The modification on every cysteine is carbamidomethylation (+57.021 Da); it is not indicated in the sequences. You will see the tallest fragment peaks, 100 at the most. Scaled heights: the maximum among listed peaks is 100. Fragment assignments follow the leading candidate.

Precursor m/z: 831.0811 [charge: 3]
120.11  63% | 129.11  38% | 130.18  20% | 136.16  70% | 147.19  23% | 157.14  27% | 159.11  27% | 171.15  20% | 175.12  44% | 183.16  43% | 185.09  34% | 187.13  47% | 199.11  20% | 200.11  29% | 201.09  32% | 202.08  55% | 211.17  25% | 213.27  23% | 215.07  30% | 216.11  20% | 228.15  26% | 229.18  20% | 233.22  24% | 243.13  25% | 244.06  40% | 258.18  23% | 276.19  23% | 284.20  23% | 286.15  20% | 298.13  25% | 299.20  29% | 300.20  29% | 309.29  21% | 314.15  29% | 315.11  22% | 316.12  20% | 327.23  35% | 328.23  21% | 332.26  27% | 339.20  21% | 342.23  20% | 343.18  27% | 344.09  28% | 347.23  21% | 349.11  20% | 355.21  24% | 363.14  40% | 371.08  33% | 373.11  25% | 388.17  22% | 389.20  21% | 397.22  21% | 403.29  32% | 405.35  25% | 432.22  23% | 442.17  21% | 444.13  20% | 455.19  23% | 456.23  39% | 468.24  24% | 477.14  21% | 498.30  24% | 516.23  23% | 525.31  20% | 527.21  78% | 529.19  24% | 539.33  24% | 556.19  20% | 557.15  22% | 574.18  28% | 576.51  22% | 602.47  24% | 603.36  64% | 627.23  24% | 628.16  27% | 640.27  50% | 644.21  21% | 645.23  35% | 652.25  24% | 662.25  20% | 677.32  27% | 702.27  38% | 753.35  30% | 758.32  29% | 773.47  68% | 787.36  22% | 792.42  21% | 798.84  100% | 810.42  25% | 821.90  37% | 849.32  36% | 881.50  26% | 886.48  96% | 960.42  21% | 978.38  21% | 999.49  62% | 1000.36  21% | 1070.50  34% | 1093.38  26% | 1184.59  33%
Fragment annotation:
* 136.16 = imm(Y)
* 175.12 = y1
* 200.11 = a3
* 228.15 = b3
* 276.19 = y2
* 327.23 = b4
* 339.20 = y6^2
* 363.14 = y3
* 456.23 = b5
* 527.21 = b6
* 640.27 = b7
* 677.32 = y6
* 753.35 = b8
* 792.42 = y7 or b9-H2O
* 810.42 = b9
* 821.90 = b16^2
* 849.32 = y8
* 881.50 = b10
* 960.42 = y9-H2O
* 978.38 = y9
* 1093.38 = y10
Putative IDs:
1) [Delta:H(2)C(2)]-GGSVEALLGAIYQLDEGDTNVSTR 90%
Precursor mass error: -0.9 ppm | Explained intensity: 24% | Backbone bonds with an ion: 15 of 23 | Taxon: Salmonella phage | Precursor neutral mass: 2490.221 Da | Order not fixed by the main ion series: G1-S3, I11-L14, G17-D18, T19-V21

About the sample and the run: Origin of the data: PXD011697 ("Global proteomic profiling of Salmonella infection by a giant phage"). Material from Salmonella phage SPN3US was analysed. Sample conditions: material: cells; medium: M9CA medium with glucose. Peptides were produced with trypsin as the protease. For these measurements the instrument was Orbitrap Fusion Lumos. Low-resolution MS/MS; allow 0.5 m/z on fragment masses.